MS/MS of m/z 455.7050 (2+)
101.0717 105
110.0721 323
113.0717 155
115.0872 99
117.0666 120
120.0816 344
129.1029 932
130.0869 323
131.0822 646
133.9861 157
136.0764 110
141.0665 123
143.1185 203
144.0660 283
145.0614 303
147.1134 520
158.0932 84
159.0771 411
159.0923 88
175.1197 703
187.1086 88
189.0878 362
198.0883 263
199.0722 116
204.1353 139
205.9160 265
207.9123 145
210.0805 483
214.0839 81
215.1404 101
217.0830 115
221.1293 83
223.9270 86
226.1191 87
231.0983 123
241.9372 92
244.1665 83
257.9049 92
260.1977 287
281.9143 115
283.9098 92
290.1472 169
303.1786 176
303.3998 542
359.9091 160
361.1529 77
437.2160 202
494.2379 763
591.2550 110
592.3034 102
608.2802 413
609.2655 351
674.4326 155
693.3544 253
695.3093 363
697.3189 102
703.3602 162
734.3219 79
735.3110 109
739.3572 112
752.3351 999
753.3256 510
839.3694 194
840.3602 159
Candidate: ASGSNGFDR
Conf.: confident
Close rivals: n/a
Chemical formula: C36H55N13O15 | Precursor mass error: +1.5 ppm | Intensity explained: 38% | Bonds covered: 8 of 8 | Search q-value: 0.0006 | Protein: CG16985 protein (BcDNA:RE30174, Q9VZZ6) | Location: 18-26 | Species: Drosophila melanogaster | Specificity: one end was not made by the enzyme
Annotation:
752.3351 y7
494.2379 y4
175.1197 y1
131.0822 a2
608.2802 y5
159.0771 b2
695.3093 y6
120.0816 Imm-F
198.0883 b3-H2O
437.2160 y3
839.3694 y8
290.1472 y2
141.0665 b2-H2O
591.2550 y5-NH3
735.3110 y7-NH3
158.0932 y1-NH3
734.3219 y7-H2O

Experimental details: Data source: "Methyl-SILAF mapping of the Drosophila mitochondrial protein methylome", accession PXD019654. The material is from Drosophila melanogaster. The digesting enzyme was trypsin. The method of fragmentation was HCD.